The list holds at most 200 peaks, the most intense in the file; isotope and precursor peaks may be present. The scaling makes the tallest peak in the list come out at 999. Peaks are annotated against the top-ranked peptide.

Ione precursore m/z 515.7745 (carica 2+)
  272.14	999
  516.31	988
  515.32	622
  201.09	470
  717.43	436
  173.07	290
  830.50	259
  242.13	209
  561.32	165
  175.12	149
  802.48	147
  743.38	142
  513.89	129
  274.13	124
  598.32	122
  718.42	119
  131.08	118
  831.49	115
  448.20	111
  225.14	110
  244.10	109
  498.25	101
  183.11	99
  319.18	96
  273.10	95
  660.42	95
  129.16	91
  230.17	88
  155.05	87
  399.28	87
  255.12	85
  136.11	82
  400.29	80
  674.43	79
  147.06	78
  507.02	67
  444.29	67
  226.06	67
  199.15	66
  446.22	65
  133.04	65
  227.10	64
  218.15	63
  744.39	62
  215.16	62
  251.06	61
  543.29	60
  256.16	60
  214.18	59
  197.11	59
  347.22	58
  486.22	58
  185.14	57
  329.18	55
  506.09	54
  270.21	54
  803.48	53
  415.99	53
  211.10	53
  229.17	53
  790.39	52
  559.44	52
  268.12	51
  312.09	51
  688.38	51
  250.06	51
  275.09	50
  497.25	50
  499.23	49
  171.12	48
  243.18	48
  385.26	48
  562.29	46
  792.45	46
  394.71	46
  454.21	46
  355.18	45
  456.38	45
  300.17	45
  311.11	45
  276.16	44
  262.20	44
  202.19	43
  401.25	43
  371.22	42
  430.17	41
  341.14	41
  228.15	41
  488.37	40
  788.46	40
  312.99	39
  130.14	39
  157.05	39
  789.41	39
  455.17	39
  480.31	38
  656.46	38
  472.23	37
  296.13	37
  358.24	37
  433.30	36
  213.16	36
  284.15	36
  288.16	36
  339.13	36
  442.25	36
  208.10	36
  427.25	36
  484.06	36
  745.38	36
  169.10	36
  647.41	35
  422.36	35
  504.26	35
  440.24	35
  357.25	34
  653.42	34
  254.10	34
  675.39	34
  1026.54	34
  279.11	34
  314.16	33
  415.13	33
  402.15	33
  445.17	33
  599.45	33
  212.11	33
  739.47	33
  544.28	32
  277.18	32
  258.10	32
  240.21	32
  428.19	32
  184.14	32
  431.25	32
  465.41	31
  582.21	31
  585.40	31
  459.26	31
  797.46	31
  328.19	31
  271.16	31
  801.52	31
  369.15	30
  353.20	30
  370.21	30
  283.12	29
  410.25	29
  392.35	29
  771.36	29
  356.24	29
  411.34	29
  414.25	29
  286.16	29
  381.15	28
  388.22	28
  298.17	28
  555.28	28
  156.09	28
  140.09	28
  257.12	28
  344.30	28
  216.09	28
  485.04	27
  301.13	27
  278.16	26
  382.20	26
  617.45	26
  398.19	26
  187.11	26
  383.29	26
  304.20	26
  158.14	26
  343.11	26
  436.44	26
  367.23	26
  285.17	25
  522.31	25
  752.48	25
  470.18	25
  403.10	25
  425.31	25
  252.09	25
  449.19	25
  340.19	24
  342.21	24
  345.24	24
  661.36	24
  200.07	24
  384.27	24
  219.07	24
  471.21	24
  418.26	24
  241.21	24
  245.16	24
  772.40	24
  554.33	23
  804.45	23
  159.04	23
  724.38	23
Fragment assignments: 262.20 is y2+ | 319.18 is y3+ | 448.20 is y4+ | 561.32 is y5+ | 660.42 is y6+ | 717.43 is y7+ | 830.50 is y8+ | 201.09 is b2+ | 371.22 is b4+ | 129.16 is y1-H2O+ | 244.10 is y2-H2O+ | 272.14 is y5-H2O++ | 183.11 is b2-H2O+ | 353.20 is b4-H2O+ | 173.07 is a2+ | 286.16 is a3+ | 449.19 is y4+ M+1 | 562.29 is y5+ M+1 | 661.36 is y6+ M+1 | 718.42 is y7+ M+1 | 831.49 is y8+ M+1
Best match: AEIGVIEGDK - very high
Modifications: none; Explained intensity: 28%; Bonds covered: 7 of 9; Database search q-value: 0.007; Source protein: Advillin (Avil, O88398); Position in protein: 203-212; Precursor neutral mass: 1029.534 Da; Residues the ladder does not order: A1-E2, D9-K10

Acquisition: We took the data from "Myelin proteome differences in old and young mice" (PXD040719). Source species: Mus musculus. Recorded for this sample: strain: C57BL/6J; material: sciatic nerve myelin fraction (pooled nerves); extract: myelin isolated by sucrose gradient ultracentrifugation. Protease used: trypsin. The spectra come from Orbitrap Fusion Lumos, and fragmentation was by HCD. Fragment masses are of low resolution, good to about 0.5 m/z.